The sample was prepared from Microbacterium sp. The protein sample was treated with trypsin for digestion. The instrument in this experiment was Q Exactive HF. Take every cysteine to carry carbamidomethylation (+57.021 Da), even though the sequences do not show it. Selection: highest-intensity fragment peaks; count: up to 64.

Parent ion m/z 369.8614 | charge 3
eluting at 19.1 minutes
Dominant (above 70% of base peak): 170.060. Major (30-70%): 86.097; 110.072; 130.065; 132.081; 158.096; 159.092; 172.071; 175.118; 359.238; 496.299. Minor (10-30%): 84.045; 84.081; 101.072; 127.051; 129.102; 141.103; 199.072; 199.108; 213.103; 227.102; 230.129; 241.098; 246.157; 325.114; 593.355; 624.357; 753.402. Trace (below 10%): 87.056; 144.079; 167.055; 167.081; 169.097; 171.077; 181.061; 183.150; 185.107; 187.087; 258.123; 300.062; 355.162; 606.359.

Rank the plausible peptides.
WAPEQHLAR [0.99]

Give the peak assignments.
y1 175.118, y2 246.157, y3 359.238, y4 496.299, y5 624.357, y6 753.402, b2 258.123, a2 230.129, int. PEQ 355.162, immonium E-H2O 84.045, immonium L/I 86.097, immonium Q 101.072, immonium H 110.072, immonium W 159.092